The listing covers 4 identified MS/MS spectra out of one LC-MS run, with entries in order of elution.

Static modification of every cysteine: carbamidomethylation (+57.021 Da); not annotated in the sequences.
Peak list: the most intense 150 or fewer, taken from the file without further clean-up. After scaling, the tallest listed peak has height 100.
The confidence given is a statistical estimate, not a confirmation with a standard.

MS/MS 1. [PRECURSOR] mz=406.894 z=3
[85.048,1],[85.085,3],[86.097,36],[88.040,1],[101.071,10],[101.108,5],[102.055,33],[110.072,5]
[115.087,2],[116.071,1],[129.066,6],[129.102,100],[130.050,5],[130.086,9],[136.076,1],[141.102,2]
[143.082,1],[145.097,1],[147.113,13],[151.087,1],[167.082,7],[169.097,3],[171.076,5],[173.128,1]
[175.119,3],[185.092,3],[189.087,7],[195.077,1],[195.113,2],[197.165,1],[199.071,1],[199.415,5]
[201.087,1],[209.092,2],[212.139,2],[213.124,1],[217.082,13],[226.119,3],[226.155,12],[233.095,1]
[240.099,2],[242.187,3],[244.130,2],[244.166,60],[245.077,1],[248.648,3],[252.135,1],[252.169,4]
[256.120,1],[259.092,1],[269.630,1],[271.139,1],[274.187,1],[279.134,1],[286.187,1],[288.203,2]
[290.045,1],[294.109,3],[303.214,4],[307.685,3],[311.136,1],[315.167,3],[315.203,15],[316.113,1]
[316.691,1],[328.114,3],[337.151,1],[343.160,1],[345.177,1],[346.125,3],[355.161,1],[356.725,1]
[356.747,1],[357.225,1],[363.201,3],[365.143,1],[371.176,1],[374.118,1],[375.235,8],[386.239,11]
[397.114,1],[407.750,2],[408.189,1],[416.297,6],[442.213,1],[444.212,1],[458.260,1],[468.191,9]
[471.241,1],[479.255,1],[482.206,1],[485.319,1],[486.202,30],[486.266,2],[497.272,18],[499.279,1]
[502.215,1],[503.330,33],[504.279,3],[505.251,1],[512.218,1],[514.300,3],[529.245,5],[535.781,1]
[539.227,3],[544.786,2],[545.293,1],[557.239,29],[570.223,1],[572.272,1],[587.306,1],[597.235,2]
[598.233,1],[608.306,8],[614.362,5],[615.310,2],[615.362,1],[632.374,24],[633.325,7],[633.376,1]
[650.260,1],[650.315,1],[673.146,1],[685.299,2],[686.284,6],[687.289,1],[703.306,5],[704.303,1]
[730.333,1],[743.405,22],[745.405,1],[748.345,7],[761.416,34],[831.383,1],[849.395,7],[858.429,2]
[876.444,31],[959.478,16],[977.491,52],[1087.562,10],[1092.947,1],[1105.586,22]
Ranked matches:
1) LKTDEESLRK	high, 99%
Formula: C51H91N15O19
Bond coverage: 9 of 9
Marked peaks:
y1 147.113
y2 303.214
y3 416.297
y4 503.330
y4^2+ 252.169
y5 632.374
y5^2+ 316.691
y6 761.416
y7 876.444
y8 977.491
y9 1105.586
b2 242.187
b4 458.260
b5 587.306
y1-H2O 129.102
y1-NH3 130.086
y2-NH3 286.187
y4-H2O 485.319
y5-H2O 614.362
y5-H2O^2+ 307.685
y6-H2O 743.405
y7-H2O 858.429
y8-H2O 959.478
y9-NH3^2+ 544.786
int(TDE-H2O) 328.114
int(KTD) 345.177
int(TDE) 346.125
int(SLR) 357.225
int(DEE) 374.118
int(ESLR) 486.266
Imm-L/I 86.097
Imm-D 88.040
Imm-K 101.108
Imm-E 102.055
y9-NH3^2+ M+1 545.293
y5-H2O M+1 615.362
y5 M+1 633.376

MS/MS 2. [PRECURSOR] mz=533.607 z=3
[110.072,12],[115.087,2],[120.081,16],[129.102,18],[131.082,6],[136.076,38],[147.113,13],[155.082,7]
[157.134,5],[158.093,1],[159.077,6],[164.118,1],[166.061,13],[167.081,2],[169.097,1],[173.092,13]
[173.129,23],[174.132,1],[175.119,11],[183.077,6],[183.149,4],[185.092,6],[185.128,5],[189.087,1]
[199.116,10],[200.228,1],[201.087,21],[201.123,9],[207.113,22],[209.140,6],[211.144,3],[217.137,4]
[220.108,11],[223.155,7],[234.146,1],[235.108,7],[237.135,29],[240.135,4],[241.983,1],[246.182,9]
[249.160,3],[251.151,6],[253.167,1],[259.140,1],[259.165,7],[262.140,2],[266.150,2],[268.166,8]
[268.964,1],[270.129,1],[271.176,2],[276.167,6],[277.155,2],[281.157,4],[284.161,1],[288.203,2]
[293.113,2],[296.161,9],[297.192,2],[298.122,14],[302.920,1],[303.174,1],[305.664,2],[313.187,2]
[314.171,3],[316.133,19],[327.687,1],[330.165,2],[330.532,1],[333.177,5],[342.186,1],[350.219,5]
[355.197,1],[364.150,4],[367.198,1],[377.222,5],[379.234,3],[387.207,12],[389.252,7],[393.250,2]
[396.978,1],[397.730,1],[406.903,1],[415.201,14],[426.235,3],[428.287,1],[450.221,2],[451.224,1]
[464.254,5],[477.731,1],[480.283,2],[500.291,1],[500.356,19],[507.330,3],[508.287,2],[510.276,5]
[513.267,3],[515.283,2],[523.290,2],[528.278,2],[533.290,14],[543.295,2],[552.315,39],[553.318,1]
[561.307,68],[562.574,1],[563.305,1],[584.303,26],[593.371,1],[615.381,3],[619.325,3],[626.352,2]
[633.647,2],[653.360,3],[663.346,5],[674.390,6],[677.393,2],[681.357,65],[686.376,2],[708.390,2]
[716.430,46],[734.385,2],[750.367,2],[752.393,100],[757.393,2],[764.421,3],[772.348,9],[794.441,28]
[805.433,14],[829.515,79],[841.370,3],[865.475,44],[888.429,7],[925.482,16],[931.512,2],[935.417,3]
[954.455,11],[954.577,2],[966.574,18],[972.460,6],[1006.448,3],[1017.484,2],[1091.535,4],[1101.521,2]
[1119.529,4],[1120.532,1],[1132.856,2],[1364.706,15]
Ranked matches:
1) AYLREEEDLSFVK	fairly high, 90%
Formula: C72H111N17O24
Bond coverage: 7 of 12
Marked peaks:
y1 147.113
y2 246.182
y3 393.250
y4 480.283
y5 593.371
y6 708.390
y11 1364.706
b2 235.108
b8 1006.448
b9 1119.529
y1-H2O 129.102
b9-H2O 1101.521
a2 207.113
a9 1091.535
Imm-F 120.081
Imm-Y 136.076
b9 M+1 1120.532
Apparently also in the isolation window: SAEKPAPIMIPSMVK, 3+, precursor 533.63. Ions: b2 159.077, y3 377.222, y4 464.254, b5 513.267, y5 561.307, b6 584.303, y6 674.390, b7 681.357, b8 794.441, y7 805.433, b9 925.482

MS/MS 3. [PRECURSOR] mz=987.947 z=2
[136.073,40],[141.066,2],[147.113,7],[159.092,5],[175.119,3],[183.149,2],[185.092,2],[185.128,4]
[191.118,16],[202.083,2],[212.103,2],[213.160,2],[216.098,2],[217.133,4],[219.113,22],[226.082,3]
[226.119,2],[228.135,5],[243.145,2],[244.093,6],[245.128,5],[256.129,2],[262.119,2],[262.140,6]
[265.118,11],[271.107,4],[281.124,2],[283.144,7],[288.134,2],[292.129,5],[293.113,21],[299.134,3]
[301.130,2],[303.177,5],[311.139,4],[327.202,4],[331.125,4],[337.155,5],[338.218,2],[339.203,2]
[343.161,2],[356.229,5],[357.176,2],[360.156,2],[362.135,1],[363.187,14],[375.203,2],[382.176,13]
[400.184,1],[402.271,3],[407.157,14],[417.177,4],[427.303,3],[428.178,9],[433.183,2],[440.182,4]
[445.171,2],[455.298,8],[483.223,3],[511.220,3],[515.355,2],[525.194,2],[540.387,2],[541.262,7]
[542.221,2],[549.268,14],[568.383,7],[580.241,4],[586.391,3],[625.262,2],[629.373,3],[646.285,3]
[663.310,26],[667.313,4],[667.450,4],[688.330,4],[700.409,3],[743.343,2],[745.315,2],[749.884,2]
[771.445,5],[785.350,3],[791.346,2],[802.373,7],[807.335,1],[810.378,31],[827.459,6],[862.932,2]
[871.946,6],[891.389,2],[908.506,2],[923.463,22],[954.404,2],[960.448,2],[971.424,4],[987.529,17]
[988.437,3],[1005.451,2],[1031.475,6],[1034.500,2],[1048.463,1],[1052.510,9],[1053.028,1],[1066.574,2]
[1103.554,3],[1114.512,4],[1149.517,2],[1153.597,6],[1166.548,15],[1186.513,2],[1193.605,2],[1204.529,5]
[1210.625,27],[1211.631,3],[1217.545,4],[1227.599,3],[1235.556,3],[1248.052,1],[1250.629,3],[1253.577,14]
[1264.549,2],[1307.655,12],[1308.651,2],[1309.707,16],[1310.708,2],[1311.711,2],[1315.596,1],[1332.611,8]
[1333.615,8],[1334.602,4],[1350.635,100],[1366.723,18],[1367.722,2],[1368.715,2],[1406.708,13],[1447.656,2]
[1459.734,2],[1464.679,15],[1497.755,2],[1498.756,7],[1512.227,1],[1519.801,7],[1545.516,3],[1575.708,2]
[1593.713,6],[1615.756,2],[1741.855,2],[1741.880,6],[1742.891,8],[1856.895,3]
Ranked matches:
1) AFYENPSNELFNWTDK	high, 99%
Formula: C91H123N21O29
Bond coverage: 14 of 15
Marked peaks:
y1 147.113
y2 262.140
y3 363.187
y4 549.268
y5 663.310
y6 810.378
y7 923.463
y8 1052.510
y9 1166.548
y10 1253.577
y11 1350.635
y12 1464.679
y13 1593.713
b2 219.113
b3 382.176
b4 511.220
b5 625.262
y5-NH3 646.285
y8-H2O 1034.500
y9-NH3 1149.517
y11-H2O 1332.611
y11-NH3 1333.615
y11-NH3^2+ 667.313
y12-NH3 1447.656
y13-H2O 1575.708
a2 191.118
a4 483.223
int(PS) 185.092
int(SN) 202.083
int(NP) 212.103
int(EN-CO) 216.098
int(EN-H2O) 226.082
int(EN) 244.093
int(FN) 262.119
int(YE-CO) 265.118
int(NPS-H2O) 281.124
int(FY-CO) 283.144
int(WT) 288.134
int(YE) 293.113
int(NPS) 299.134
int(NW) 301.130
int(FY) 311.139
int(SNE) 331.125
int(NEL) 357.176
int(LFN) 375.203
int(YEN) 407.157
int(ENPS) 428.178
int(FYE) 440.182
int(PSNEL) 541.262
int(PSNELF) 688.330
Imm-W 159.092
Apparently also in the isolation window: KNIVIVGFDATDDAIAAIK, 2+, precursor 987.55. Ions: b2 243.145, b3 356.229, y4 402.271, b4 455.298, y5 515.355, b5 568.383, y6 586.391, b6 667.450, y11 1103.554, y12 1250.629, y13 1307.655, y14 1406.708, b14 1459.734, y15 1519.801

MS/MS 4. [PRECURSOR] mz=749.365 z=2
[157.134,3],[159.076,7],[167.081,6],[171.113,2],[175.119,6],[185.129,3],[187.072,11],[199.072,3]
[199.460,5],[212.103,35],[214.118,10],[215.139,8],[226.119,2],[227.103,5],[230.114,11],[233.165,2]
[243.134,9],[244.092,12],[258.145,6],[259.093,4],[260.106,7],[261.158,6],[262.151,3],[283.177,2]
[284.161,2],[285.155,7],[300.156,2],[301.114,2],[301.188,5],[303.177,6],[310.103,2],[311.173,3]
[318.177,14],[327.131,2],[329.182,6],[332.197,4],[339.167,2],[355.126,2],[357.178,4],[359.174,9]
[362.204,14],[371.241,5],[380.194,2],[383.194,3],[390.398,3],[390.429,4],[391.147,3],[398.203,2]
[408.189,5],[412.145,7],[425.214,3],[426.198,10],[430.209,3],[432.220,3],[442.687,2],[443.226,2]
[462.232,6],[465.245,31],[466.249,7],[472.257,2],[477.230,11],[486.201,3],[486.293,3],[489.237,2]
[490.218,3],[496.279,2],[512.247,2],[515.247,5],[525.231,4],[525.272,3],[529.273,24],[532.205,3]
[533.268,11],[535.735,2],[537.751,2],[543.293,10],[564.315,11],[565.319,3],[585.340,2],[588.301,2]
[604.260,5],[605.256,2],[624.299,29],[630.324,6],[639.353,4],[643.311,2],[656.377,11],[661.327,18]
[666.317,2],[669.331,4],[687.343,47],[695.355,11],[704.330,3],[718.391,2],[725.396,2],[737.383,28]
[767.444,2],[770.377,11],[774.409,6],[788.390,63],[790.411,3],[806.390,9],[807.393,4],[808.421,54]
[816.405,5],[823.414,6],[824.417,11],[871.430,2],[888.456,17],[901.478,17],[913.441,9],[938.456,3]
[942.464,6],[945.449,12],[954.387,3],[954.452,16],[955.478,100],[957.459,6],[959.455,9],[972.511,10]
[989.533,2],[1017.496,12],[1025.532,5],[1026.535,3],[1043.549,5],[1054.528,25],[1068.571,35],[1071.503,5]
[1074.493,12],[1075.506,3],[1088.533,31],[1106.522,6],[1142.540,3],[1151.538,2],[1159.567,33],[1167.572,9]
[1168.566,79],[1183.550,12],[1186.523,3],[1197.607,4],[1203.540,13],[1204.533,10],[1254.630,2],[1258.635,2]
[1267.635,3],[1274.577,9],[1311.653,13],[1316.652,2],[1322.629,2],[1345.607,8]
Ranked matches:
1) GEGGELFALFDSQK	high, 99%
Formula: C67H100N16O23
Bond coverage: 10 of 13
Marked peaks:
y3 362.204
y4 477.230
y5 624.299
y6 737.383
y7 808.421
y8 955.478
y9 1068.571
y10 1197.607
y11 1254.630
y12 1311.653
b2 187.072
b3 244.092
b4 301.114
y2-NH3 258.145
y7-H2O 790.411
y8-NH3 938.456
b5-H2O 412.145
b6-H2O 525.231
a2 159.076
int(GEL) 300.156
int(LFA) 332.197
int(GGEL) 357.178
Apparently also in the isolation window: APFNLLCEEEAAITGTPEQR, 3+, precursor 749.36. Ions: y1 175.119, y2 303.177, b4 430.209, y3 432.220, y4 529.273, b5 543.293, y5 630.324, b6 656.377, y6 687.343, y7 788.390, b7 816.405, y8 901.478, b8 945.449, y9 972.511, y10 1043.549, b9 1074.493, b10 1203.540, b11 1274.577, b12 1345.607

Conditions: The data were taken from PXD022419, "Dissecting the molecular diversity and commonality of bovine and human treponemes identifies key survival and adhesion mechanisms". Recorded for this sample: organism: Treponema phagedenis; material: cell pellet. For digestion, trypsin was used. Data were collected on Q Exactive.